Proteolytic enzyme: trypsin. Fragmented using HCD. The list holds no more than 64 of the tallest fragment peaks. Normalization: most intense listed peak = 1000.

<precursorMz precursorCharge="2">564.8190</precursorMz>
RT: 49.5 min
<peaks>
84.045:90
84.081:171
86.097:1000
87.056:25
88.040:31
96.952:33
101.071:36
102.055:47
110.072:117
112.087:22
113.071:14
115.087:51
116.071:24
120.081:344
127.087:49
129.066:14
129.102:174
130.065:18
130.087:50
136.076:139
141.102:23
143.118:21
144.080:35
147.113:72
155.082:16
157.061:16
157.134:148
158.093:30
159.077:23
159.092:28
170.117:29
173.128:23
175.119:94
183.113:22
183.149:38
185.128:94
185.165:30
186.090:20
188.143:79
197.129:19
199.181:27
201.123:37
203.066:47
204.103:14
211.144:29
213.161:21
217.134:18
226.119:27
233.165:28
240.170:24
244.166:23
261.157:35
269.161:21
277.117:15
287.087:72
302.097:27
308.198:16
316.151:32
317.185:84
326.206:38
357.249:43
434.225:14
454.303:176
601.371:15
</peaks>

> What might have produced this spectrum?
#1 LADDLFPPLK 0.98

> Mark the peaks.
mz,ion
84.08,imm(K-17)
86.10,imm(L/I)
88.04,imm(D)
120.08,imm(F)
129.10,y1-18
130.09,y1-17
147.11,y1
157.13,a2
183.15,internal PL-28
185.13,b2
211.14,internal PL
302.10,internal ADD
308.20,internal PPL
357.25,y3
454.30,y4
601.37,y5

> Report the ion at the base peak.
The peak at m/z 86.097 is assigned to imm(L/I), which represents the immonium ion of leucine or isoleucine.

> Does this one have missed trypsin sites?
The peptide contains none.

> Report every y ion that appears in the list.
y1, y3, y4 and y5.